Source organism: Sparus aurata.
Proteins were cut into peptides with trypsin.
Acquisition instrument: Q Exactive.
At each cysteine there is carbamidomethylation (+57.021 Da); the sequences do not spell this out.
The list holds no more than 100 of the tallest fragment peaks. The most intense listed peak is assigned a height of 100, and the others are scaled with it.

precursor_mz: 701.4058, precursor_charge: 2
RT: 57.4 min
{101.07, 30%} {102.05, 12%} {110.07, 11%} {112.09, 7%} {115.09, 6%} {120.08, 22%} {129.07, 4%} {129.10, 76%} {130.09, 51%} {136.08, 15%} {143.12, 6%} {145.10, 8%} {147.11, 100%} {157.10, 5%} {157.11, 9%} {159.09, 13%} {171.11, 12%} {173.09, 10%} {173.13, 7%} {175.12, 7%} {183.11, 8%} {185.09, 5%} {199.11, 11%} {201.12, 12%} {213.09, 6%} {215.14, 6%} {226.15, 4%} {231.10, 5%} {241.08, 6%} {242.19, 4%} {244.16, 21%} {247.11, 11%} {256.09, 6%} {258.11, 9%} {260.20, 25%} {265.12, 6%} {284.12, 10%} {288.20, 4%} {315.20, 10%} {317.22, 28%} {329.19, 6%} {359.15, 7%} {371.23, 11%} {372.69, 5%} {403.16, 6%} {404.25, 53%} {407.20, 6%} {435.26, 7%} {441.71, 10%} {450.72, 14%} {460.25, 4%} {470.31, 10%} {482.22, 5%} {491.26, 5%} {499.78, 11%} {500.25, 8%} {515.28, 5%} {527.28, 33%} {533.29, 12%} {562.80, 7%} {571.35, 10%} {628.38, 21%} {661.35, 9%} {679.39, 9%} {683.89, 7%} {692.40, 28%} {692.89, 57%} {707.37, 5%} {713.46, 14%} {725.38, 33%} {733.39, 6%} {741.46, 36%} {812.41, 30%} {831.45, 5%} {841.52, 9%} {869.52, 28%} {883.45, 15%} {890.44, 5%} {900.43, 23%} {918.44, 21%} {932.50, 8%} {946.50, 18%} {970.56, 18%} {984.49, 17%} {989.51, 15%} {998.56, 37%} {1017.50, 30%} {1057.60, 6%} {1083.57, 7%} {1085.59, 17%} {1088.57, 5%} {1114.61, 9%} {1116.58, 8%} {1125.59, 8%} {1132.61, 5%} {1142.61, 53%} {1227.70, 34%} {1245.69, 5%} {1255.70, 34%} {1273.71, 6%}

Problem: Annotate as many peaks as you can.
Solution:
m/z 147.11: y1 +K
m/z 260.20: y2 +L
m/z 317.22: y3 +G
m/z 404.25: y4 +S
m/z 533.29: y5 +E
m/z 661.35: y6 +Q
m/z 831.45: y8 +GL
m/z 932.50: y9 +T
m/z 1132.61: y11 +TV
m/z 1245.69: y12 +L
m/z 371.23: b3 +RLT
m/z 470.31: b4 +V
m/z 571.35: b5 +T
m/z 628.38: b6 +G
m/z 741.46: b7 +L
m/z 869.52: b8 +Q
m/z 435.26: b8^2
m/z 998.56: b9 +E
m/z 499.78: b9^2
m/z 1085.59: b10 +S
m/z 1142.61: b11 +G
m/z 1255.70: b12 +L
m/z 129.10: y1-18
m/z 130.09: y1-17
m/z 242.19: y2-18
m/z 515.28: y5-18
m/z 1114.61: y11-18
m/z 1125.59: b11-17
m/z 562.80: b11-18^2
m/z 713.46: a7
m/z 841.52: a8
m/z 970.56: a9
m/z 1057.60: a10
m/z 1227.70: a12
m/z 692.40: precursor-18^2
m/z 692.89: precursor-17^2
m/z 143.12: internal-GL-28
m/z 171.11: internal-GL
m/z 173.13: internal-TV-28
m/z 183.11: internal-TV-18
m/z 201.12: internal-TV
m/z 215.14: internal-LT
m/z 258.11: internal-QE
m/z 101.07: immonium Q
m/z 102.05: immonium E
m/z 112.09: immonium R-17

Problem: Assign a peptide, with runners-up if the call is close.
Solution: {"RLTVTGLQESGLK": "almost certain, 99%"}

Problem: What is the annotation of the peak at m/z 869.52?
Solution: The peak at m/z 869.52 comes from b8, that is, the first 8 residues (RLTVTGLQ), charge 1+.